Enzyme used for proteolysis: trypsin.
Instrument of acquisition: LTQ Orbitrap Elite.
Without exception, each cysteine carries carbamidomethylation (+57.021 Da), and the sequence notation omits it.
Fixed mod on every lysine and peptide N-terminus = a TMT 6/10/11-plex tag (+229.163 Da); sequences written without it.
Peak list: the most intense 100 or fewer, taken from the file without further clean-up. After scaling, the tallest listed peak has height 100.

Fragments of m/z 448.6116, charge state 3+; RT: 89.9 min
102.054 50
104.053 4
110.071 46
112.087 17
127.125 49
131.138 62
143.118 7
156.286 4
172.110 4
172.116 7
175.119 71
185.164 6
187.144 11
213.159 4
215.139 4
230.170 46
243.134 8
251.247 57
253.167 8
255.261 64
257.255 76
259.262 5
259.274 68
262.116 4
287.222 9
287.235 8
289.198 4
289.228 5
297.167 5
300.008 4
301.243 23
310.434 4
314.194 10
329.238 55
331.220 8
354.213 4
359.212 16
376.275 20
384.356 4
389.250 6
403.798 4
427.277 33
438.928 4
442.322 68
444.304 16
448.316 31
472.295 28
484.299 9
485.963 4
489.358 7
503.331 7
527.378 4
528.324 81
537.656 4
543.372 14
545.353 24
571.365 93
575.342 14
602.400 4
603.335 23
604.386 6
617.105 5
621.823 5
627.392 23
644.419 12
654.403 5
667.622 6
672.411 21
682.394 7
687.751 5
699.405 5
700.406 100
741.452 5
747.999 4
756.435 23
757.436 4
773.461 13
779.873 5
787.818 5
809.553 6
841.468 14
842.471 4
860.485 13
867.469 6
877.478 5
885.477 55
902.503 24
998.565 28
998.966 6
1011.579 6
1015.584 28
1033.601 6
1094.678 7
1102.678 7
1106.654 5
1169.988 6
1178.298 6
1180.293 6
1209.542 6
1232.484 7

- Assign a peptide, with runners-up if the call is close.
    VIEEVTLRR (almost certain, 99%)

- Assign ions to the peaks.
  y(1) 175.119
y(2) 331.220
y(3) 444.304
y(4) 545.353
y(5) 644.419
y(6) 773.461
y(7) 902.503
y(8) 1015.584
b(1) 329.238
b(2) 442.322
b(3) 571.365
b(4) 700.406
y(2)-NH3 314.194
y(3)-NH3 427.277
y(4)-NH3 528.324
y(5)-NH3 627.392
y(6)-NH3 756.435
y(7)-NH3 885.477
y(8)-NH3 998.565
b(4)-H2O 682.394
a(1) 301.243
a(3) 543.372
precursor++ 672.411
internal TL-CO 187.144
internal TL 215.139
internal IE 243.134
E immonium 102.054
R-NH3 immonium 112.087
cleaved tag 230.170
tag reporter 127.125
tag reporter 131.138
y(6)-NH3 13C 757.436

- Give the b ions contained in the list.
  b1, b2, b3 and b4.

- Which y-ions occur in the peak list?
  y1, y2, y3, y4, y5, y6, y7 and y8.

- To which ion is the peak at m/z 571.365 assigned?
  The peak at m/z 571.365 is the ion b(3), which here means the first 3 residues (VIE), charge 1+.